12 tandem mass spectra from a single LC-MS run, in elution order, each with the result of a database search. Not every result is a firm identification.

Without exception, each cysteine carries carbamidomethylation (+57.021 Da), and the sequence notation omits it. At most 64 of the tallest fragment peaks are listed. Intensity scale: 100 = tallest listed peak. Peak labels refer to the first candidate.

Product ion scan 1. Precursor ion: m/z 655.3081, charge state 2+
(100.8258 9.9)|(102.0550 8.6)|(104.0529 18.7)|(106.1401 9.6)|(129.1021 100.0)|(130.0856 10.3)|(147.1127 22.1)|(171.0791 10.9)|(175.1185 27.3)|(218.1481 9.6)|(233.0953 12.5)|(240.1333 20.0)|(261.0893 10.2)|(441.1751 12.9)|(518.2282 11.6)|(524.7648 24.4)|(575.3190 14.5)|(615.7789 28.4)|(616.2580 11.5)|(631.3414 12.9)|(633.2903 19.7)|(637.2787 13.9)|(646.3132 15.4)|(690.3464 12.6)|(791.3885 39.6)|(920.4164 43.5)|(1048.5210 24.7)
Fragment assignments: 175.1185 is y1, 575.3190 is y5, 690.3464 is y6, 791.3885 is y7, 920.4164 is y8, 1048.5210 is y9, 524.7648 is y9++, 261.0893 is b2, 518.2282 is b4, 233.0953 is a2, 102.0550 is imm(E), 104.0529 is imm(M)
Suggested sequence: MEKETDTLADR selected as M+1 (very strong)
Molecular formula: C52H89N15O22S
Bond coverage: 6 of 10
Measured neutral mass: 1308.602 Da (M+1 peak)

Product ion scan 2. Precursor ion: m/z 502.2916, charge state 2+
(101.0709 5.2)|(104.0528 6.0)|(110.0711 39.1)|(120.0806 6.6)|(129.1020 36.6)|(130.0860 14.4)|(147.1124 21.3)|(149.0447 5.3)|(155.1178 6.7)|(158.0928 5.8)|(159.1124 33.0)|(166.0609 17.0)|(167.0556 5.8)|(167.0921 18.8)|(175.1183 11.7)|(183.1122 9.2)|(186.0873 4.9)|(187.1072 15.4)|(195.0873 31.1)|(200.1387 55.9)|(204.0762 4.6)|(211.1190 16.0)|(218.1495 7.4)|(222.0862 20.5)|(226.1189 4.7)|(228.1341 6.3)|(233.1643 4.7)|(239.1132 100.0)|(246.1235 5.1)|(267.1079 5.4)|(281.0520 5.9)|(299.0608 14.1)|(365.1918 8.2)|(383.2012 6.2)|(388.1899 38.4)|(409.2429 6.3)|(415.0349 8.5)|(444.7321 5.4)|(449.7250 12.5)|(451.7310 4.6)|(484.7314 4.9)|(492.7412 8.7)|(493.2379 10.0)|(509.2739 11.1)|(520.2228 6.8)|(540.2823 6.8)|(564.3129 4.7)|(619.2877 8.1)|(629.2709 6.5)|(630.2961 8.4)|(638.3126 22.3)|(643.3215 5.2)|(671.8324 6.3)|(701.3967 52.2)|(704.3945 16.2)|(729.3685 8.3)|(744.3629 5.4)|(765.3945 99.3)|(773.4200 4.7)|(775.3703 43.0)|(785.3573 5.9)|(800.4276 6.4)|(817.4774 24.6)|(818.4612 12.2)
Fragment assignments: 147.1124 is y1, 704.3945 is y6, 817.4774 is y7, 409.2429 is y7++, 187.1072 is b2, 129.1020 is y1-H2O, 130.0860 is y1-NH3, 159.1124 is a2
Suggested sequence: SVINTVKDK (weak)
Measured neutral mass: 1002.569 Da

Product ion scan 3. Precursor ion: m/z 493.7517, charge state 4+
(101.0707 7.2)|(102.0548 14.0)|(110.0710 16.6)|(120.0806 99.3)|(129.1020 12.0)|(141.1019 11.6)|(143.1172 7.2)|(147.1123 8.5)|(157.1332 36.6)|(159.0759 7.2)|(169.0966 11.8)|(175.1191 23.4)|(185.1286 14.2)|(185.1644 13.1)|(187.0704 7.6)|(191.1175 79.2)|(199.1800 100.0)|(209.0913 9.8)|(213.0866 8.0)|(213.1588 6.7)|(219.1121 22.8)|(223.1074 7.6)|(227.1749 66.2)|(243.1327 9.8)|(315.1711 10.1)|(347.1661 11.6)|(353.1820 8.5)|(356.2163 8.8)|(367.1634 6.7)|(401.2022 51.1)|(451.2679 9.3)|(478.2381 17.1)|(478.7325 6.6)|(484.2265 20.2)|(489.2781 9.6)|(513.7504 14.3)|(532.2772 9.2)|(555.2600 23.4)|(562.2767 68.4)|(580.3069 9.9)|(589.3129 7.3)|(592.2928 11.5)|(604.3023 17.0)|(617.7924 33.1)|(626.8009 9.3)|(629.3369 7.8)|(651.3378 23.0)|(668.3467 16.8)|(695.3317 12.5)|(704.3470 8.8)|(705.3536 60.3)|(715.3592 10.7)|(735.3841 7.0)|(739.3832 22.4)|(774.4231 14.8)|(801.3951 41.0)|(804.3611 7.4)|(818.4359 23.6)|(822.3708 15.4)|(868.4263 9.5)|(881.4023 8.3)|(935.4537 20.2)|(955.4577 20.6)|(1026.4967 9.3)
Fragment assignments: 175.1191 is y1, 489.2781 is y4, 604.3023 is y5, 705.3536 is y6, 353.1820 is y6++, 818.4359 is y7, 651.3378 is y12++, 219.1121 is b2, 868.4263 is y16-NH3++, 191.1175 is a2, 102.0548 is imm(E), 110.0710 is imm(H), 120.0806 is imm(F)
Suggested sequence: AFLNSHPDGTLITDEKGR selected as M+1 (weak) or AFLN[Deamidated]SHPDGTLITDEKGR (weak)
Deamidation and a 13C precursor both add about 1 Da.
Measured neutral mass: 1970.978 Da (M+1 peak)

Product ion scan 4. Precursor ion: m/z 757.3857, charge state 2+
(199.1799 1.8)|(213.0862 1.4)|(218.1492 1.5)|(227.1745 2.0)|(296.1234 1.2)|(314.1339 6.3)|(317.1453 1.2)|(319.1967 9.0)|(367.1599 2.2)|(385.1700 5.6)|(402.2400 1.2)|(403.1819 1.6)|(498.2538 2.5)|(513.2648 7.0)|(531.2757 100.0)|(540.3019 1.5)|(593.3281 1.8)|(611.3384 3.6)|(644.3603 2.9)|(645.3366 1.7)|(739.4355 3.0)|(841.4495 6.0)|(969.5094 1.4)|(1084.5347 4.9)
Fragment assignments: 402.2400 is y3, 645.3366 is y6, 841.4495 is y8, 969.5094 is y10, 1084.5347 is y11, 317.1453 is b4
Suggested sequence: TSAGLN[Deamidated]GAPVAGDNLR (strong)
Molecular formula: C62H104N20O24
Bond coverage: 6 of 15
Measured neutral mass: 1512.757 Da

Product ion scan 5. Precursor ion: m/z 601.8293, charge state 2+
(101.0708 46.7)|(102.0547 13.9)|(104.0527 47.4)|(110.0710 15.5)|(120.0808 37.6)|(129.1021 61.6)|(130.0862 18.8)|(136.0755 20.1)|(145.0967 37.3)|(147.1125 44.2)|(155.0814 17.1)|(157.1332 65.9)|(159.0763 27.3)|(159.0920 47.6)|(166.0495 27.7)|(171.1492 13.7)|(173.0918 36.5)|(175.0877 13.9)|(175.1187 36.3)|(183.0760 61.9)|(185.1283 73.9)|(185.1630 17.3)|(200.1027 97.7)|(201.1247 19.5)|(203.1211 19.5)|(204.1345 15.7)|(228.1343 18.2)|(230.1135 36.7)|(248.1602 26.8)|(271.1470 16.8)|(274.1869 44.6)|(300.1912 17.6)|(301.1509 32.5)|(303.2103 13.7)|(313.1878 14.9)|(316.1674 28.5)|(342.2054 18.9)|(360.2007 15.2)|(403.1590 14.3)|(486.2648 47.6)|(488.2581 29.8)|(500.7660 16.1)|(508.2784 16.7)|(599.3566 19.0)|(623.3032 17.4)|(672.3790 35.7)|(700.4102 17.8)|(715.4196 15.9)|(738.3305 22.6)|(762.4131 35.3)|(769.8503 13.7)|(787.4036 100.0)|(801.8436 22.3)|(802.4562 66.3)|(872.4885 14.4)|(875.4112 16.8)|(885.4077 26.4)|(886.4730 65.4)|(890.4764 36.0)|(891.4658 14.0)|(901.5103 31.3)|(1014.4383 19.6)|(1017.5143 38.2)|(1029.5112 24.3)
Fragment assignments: 175.1187 is y1, 274.1869 is y2, 486.2648 is y4, 599.3566 is y5, 762.4131 is y6, 890.4764 is y7, 185.1283 is b2, 313.1878 is b3, 500.7660 is y8-H2O++, 157.1332 is a2, 101.0708 is imm(Q), 136.0755 is imm(Y)
Suggested sequence: IAQQYLPDVR (very strong)
Molecular formula: C54H87N15O16
Bond coverage: 7 of 9
Measured neutral mass: 1201.644 Da

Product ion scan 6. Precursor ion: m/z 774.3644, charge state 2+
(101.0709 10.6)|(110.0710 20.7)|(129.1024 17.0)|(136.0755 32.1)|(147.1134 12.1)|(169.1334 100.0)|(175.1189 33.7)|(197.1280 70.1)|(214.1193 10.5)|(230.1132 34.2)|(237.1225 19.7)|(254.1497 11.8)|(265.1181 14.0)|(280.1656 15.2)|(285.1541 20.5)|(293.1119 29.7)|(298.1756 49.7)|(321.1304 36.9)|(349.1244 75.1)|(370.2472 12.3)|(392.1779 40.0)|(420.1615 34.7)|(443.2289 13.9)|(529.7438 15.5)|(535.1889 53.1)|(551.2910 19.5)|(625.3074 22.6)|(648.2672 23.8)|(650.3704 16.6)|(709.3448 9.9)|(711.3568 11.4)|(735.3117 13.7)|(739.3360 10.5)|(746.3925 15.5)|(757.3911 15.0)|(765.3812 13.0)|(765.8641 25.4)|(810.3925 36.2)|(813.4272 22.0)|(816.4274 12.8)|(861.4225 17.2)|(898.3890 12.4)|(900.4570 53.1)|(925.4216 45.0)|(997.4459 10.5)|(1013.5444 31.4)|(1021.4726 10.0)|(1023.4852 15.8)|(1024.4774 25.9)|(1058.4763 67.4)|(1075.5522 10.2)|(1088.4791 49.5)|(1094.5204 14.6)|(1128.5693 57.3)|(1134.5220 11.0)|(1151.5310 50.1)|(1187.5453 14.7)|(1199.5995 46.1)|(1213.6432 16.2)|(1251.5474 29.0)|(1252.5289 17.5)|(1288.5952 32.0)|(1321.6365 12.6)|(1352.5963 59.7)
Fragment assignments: 175.1189 is y1, 551.2910 is y5, 650.3704 is y6, 813.4272 is y7, 900.4570 is y8, 1013.5444 is y9, 1128.5693 is y10, 1199.5995 is y11, 349.1244 is b4, 420.1615 is b5, 535.1889 is b6, 648.2672 is b7, 735.3117 is b8, 997.4459 is b10, 321.1304 is a4, 765.8641 is precursor-NH3++, 214.1193 is int. AAA, 110.0710 is imm(H), 136.0755 is imm(Y)
Suggested sequence: GD[Dehydrated]GHADLSYVYAAAR (strong)
Molecular formula: C68H98N20O22
Bond coverage: 8 of 14
Measured neutral mass: 1546.714 Da

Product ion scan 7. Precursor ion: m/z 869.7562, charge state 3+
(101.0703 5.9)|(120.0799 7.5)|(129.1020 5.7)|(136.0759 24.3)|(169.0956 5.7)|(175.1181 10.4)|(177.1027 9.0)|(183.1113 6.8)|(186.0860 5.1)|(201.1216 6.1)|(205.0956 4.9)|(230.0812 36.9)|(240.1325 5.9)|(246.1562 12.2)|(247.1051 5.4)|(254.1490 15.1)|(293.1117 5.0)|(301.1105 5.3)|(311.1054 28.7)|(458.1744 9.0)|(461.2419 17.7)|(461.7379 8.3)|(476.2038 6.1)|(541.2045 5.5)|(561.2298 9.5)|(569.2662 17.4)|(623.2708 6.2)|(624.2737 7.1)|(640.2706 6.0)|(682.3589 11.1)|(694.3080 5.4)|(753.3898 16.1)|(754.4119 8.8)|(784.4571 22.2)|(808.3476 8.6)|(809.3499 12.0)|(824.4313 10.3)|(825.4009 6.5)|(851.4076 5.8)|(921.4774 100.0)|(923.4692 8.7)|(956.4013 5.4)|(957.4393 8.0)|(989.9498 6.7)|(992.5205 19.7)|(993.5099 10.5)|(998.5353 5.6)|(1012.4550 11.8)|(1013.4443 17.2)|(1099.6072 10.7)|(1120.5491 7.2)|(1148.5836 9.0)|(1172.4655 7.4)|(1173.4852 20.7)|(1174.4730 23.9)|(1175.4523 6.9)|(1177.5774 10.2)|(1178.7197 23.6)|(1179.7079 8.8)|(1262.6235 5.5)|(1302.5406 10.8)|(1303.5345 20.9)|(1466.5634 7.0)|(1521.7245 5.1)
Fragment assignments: 175.1181 is y1, 569.2662 is y5, 682.3589 is y6, 753.3898 is y7, 824.4313 is y8, 921.4774 is y9, 461.2419 is y9++, 992.5205 is y10, 1177.5774 is y12, 1521.7245 is y15, 1148.5836 is y22++, 311.1054 is b2, 458.1744 is b3, 247.1051 is b2-CH4SO, 541.2045 is b4-H2O, 640.2706 is b5-H2O, 240.1325 is int. APA, 101.0703 is imm(Q), 120.0799 is imm(F), 136.0759 is imm(Y)
Suggested sequence: YM[Oxidation]FTVADKIENTGQAPAALSSYGR selected as M+1 (strong)
Molecular formula: C114H176N30O38S
Bond coverage: 11 of 23
Measured neutral mass: 2606.247 Da (M+1 peak)

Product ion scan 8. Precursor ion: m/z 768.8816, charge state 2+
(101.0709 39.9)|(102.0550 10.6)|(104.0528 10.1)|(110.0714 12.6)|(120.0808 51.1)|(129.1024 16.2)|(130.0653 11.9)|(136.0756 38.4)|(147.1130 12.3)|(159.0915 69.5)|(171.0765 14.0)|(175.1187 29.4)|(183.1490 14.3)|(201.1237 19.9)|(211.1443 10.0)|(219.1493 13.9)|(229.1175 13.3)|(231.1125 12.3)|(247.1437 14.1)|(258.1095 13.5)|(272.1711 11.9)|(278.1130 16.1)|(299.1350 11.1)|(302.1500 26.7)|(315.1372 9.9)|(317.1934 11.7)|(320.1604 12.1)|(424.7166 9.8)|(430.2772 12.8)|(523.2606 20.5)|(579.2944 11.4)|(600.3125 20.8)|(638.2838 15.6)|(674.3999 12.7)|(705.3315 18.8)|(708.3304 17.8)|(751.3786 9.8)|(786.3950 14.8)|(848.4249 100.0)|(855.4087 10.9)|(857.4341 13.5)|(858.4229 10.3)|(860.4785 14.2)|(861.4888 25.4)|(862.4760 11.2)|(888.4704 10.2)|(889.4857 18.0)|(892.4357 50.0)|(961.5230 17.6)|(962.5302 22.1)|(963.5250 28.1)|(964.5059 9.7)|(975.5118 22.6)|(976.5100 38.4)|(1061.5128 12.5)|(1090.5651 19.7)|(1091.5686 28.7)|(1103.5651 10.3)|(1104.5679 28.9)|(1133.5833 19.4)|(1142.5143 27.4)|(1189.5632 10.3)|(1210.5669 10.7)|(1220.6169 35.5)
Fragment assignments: 175.1187 is y1, 317.1934 is y3, 430.2772 is y4, 674.3999 is y6, 860.4785 is y7, 961.5230 is y8, 1090.5651 is y9, 171.0765 is b2-H2O, 299.1350 is b3-H2O, 101.0709 is imm(Q), 102.0550 is imm(E), 104.0528 is imm(M), 159.0915 is imm(W), 861.4888 is y7 isotope, 962.5302 is y8 isotope, 1091.5686 is y9 isotope
Suggested sequence: STQEETWMLLAAR selected as M+1 (strong)
Molecular formula: C66H106N18O22S
Bond coverage: 7 of 12
Measured neutral mass: 1535.749 Da (M+1 peak)

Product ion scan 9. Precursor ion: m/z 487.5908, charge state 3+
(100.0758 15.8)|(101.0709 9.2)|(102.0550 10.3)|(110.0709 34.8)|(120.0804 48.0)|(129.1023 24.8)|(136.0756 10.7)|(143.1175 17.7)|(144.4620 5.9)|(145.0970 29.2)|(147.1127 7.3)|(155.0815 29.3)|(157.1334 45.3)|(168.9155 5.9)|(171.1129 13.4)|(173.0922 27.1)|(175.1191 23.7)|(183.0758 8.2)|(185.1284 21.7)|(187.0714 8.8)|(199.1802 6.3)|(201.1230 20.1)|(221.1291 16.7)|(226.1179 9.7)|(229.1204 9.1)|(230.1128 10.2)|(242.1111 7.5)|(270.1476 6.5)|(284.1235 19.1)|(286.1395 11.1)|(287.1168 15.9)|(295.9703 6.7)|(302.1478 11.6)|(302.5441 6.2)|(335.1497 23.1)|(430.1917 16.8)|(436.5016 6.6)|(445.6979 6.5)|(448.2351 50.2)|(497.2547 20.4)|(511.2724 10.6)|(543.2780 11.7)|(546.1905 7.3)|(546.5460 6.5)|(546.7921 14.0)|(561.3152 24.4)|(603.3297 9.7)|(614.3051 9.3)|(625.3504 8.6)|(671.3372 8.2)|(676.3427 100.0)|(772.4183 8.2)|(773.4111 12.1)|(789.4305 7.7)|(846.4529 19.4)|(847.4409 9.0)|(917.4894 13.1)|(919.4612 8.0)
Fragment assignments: 175.1191 is y1, 335.1497 is y2, 448.2351 is y3, 561.3152 is y4, 676.3427 is y5, 789.4305 is y6, 846.4529 is y7, 917.4894 is y8, 173.0922 is b2, 430.1917 is b5, 543.2780 is b6, 671.3372 is b8, 155.0815 is b2-H2O, 145.0970 is a2, 143.1175 is int. GI-CO, 157.1334 is int. AL-CO, 171.1129 is int. GI, 185.1284 is int. AL, 187.0714 is int. DA, 201.1230 is int. ID-CO, 229.1204 is int. ID, 286.1395 is int. GID
Suggested sequence: ATDAALAGIDLLCR selected as M+1 (very strong)
Molecular formula: C61H106N18O21S
Bond coverage: 10 of 13
Measured neutral mass: 1459.751 Da (M+1 peak)

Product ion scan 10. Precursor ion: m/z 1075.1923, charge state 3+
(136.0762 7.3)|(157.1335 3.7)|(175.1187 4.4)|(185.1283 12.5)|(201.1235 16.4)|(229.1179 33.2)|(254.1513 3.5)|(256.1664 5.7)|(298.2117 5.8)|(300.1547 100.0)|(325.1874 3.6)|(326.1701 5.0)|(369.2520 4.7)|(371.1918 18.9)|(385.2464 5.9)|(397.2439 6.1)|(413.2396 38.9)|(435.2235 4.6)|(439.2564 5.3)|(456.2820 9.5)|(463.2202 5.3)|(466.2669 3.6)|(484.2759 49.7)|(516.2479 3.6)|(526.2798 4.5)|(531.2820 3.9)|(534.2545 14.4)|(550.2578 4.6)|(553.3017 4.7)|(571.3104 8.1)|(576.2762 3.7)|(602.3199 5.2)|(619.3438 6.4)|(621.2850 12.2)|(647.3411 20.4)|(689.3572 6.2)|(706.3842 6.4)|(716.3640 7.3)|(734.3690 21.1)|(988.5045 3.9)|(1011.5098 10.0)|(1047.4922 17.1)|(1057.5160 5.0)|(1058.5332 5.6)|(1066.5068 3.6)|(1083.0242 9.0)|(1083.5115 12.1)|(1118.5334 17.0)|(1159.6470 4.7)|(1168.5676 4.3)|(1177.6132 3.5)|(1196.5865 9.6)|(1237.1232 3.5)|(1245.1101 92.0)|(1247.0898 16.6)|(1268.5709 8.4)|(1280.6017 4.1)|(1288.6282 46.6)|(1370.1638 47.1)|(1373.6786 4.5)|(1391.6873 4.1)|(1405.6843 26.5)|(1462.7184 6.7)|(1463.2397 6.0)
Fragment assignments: 175.1187 is y1, 1268.5709 is y11, 1047.4922 is y18++, 1083.0242 is y19++, 1118.5334 is y20++, 1196.5865 is y22++, 1245.1101 is y23++, 1288.6282 is y24++, 1370.1638 is y25++, 1405.6843 is y26++, 229.1179 is b2, 300.1547 is b3, 413.2396 is b4, 484.2759 is b5, 647.3411 is b6, 734.3690 is b7, 1058.5332 is b11, 466.2669 is b5-H2O, 716.3640 is b7-H2O, 201.1235 is a2, 385.2464 is a4, 456.2820 is a5, 619.3438 is a6, 157.1335 is int. LA-CO, 185.1283 is int. LA, 254.1513 is int. PGV, 256.1664 is int. ALA, 298.2117 is int. LAL, 325.1874 is int. PGVA, 369.2520 is int. LALA, 435.2235 is int. LAYS, 136.0762 is imm(Y)
Suggested sequence: DLALAYSPGVAAPCLAIRDNPEMAAEYTSR selected as M+1 (strong)
Molecular formula: C139H220N38O46S2
Bond coverage: 12 of 29
Measured neutral mass: 3222.555 Da (M+1 peak)

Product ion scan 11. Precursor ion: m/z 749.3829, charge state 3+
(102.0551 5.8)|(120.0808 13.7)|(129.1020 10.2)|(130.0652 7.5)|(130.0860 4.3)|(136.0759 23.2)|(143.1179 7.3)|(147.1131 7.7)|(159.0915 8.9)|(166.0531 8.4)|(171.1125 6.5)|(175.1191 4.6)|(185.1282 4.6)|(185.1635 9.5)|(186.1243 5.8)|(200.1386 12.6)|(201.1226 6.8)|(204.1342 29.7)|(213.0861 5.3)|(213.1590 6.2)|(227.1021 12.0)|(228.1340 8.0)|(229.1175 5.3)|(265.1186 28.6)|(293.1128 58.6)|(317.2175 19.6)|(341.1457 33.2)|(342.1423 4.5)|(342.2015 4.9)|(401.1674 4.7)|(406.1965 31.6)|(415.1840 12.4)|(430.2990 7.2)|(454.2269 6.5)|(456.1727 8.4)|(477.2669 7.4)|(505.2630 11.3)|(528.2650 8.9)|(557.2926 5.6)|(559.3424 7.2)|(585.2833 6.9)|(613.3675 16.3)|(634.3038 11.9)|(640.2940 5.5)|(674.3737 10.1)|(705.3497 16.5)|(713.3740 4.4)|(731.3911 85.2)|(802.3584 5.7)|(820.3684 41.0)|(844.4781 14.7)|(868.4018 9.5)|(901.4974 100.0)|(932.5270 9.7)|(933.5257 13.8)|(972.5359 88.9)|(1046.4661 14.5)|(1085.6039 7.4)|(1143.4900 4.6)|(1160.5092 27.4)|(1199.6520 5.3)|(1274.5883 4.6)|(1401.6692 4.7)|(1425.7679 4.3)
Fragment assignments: 147.1131 is y1, 204.1342 is y2, 317.2175 is y3, 430.2990 is y4, 559.3424 is y5, 674.3737 is y6, 731.3911 is y7, 844.4781 is y8, 901.4974 is y9, 972.5359 is y10, 1085.6039 is y11, 1199.6520 is y12, 1425.7679 is y14, 713.3740 is y14++, 293.1128 is b2, 406.1965 is b3, 505.2630 is b4, 634.3038 is b5, 705.3497 is b6, 820.3684 is b7, 1046.4661 is b9, 1160.5092 is b10, 1401.6692 is b13, 129.1020 is y1-H2O, 130.0860 is y1-NH3, 186.1243 is y2-H2O, 802.3584 is b7-H2O, 1143.4900 is b10-NH3, 265.1186 is a2, 477.2669 is a4, 143.1179 is int. GL-CO, 171.1125 is int. GL, 185.1282 is int. IA, 185.1635 is int. IV-CO, 200.1386 is int. NI-CO, 201.1226 is int. VE-CO, 213.0861 is int. DP, 213.1590 is int. IV, 227.1021 is int. PE, 228.1340 is int. NI, 229.1175 is int. VE, 341.1457 is int. PEN, 342.2015 is int. EIV, 415.1840 is int. VEAD, 454.2269 is int. PENI, 456.1727 is int. DPEN, 102.0551 is imm(E), 136.0759 is imm(Y)
Suggested sequence: YEIVEADPENIAGLGDEILGK selected as M+1 (very strong)
Molecular formula: C99H157N23O36
Bond coverage: 18 of 20
Measured neutral mass: 2245.127 Da (M+1 peak)

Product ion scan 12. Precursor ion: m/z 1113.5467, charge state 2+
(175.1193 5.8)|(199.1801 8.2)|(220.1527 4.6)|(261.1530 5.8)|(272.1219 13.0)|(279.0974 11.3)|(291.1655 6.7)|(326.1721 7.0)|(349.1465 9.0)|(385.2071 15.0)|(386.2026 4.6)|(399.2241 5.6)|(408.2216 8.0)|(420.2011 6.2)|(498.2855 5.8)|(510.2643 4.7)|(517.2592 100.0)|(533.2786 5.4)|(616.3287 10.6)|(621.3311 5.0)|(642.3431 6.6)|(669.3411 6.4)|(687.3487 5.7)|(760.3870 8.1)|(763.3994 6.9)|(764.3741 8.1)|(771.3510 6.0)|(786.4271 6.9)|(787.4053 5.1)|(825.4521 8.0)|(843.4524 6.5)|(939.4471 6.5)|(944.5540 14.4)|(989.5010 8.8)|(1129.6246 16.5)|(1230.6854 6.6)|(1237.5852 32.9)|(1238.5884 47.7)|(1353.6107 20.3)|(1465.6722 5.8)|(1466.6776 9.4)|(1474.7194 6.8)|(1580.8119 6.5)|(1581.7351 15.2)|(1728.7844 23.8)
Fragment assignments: 175.1193 is y1, 510.2643 is y4, 1237.5852 is y10, 1465.6722 is y12, 399.2241 is b4, 498.2855 is b5, 760.3870 is b7, 199.1801 is a2, 1238.5884 is y10 isotope, 1466.6776 is y12 isotope
Suggested sequence: ILDGVFDLDPSDIWEATYR selected as M+1 (strong)
Molecular formula: C102H149N23O33
Bond coverage: 6 of 18
Measured neutral mass: 2225.079 Da (M+1 peak)

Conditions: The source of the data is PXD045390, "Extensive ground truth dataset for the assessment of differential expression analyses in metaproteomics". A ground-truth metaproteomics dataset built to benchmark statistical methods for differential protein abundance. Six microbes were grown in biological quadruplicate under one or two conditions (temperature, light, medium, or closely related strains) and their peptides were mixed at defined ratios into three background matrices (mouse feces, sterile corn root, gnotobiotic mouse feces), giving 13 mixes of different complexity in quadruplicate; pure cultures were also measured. FASP (pure cultures, matrix 1) or S-Trap (matrices 2, 3) lysis and tryptic digestion, C18 desalting; peptides mixed at defined ratios; 1 µg on 75 cm C18 nanoLC, 140 min gradient, Orbitrap Exploris 480 DDA top15. The peptides result from digestion with trypsin. The mass spectrometer used was Orbitrap Exploris 480, with HCD as the fragmentation method.